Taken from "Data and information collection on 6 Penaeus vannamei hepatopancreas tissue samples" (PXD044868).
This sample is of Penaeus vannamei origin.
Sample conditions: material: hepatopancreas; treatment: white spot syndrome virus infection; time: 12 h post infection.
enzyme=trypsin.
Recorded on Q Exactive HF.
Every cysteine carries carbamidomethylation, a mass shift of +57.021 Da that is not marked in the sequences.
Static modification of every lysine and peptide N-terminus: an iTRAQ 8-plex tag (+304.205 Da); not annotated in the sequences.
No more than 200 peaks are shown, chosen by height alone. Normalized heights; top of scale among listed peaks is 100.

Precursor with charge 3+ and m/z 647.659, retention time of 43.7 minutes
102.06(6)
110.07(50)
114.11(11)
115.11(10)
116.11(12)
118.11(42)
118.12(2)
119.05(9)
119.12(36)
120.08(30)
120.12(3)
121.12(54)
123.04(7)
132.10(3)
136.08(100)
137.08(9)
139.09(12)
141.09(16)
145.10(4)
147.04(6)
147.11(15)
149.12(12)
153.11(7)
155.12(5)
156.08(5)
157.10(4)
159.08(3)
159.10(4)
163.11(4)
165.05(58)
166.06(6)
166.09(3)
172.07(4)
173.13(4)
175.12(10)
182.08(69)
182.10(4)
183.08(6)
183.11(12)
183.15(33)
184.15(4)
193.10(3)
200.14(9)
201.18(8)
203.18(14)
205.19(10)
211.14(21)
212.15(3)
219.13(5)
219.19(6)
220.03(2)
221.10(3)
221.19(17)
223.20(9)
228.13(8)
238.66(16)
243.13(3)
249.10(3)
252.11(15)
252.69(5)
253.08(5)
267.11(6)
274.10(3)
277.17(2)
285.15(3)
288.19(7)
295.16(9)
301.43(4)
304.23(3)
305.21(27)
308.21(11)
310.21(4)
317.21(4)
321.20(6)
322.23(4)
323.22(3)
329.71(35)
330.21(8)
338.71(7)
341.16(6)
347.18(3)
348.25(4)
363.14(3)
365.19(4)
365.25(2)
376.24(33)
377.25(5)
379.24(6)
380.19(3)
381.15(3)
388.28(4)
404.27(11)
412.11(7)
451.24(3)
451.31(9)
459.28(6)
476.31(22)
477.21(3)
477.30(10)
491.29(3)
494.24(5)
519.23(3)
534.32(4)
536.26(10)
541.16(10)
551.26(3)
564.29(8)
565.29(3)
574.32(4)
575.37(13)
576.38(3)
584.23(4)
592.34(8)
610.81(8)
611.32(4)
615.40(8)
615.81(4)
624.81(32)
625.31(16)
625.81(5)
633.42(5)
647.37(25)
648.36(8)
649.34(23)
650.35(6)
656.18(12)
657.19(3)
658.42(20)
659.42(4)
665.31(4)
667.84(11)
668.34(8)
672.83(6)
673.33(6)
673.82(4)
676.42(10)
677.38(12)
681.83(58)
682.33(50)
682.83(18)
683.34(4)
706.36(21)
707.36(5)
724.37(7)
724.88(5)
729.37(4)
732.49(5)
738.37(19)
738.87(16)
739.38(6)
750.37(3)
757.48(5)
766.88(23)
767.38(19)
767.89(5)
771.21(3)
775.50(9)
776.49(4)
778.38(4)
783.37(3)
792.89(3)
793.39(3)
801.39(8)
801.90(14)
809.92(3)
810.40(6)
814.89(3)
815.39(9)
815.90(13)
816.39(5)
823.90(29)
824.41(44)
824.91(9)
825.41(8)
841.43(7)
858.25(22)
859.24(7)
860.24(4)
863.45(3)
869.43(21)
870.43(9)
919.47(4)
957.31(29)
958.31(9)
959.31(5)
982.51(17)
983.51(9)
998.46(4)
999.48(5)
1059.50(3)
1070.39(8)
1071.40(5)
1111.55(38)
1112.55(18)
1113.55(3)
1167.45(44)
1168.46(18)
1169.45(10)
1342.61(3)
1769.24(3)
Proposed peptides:
  ATGDGYLEHNLGNIY, probability 99%
PTMs: only the fixed ones | Intensity explained: 49% | Bond coverage: 14 of 14 | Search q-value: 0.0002 | Protein match: Protein containing Polysaccharide lyase family 8, central (C7M84_023750, A0A423U2Y7) | Protein positions: 105-119 | Neutral mass: 1939.955 Da | Cleavage: one end was not made by the enzyme | Stretches of unproven order: none
Peak identities: 102.06 E immonium, 110.07 H immonium, 114.11 reporter ion, 115.11 reporter ion, 116.11 reporter ion, 118.11 reporter ion, 118.12 reporter ion, 119.12 reporter ion, 120.12 reporter ion, 121.12 reporter ion, 136.08 Y immonium, 137.08 Y immonium isotope, 182.08 y1, 183.08 y1 isotope, 274.10 int. TGD, 285.15 int. NLG, 295.16 y2, 348.25 a1, 363.14 int. EHN-H2O, 365.19 int. HNL, 376.24 b1, 377.25 b1 isotope, 380.19 int. LEH, 381.15 int. EHN, 459.28 b2-H2O, 477.30 b2, 534.32 b3, 615.81 b9-H2O++, 624.81 b9++, 625.31 b9++ isotope, 625.81 b9++ 2nd isotope, 649.34 b4, 650.35 b4 isotope, 672.83 b10-H2O++, 673.33 b10-H2O++ isotope, 681.83 b10++, 682.33 b10++ isotope, 682.83 b10++ 2nd isotope, 683.34 b10++ 3rd isotope, 706.36 b5, 707.36 b5 isotope, 729.37 b11-H2O++, 738.37 b11++, 738.87 b11++ isotope, 739.38 b11++ 2nd isotope, 766.88 b12++, 767.38 b12++ isotope, 767.89 b12++ 2nd isotope, 783.37 y14++, 814.89 b13-H2O++, 815.39 b13-NH3++, 815.90 b13-NH3++ isotope, 816.39 b13-NH3++ 2nd isotope, 823.90 b13++, 824.41 b13++ isotope, 824.91 b13++ 2nd isotope, 825.41 b13++ 3rd isotope, 841.43 a6, 869.43 b6, 870.43 b6 isotope, 982.51 b7, 983.51 b7 isotope, 1111.55 b8, 1112.55 b8 isotope, 1113.55 b8 2nd isotope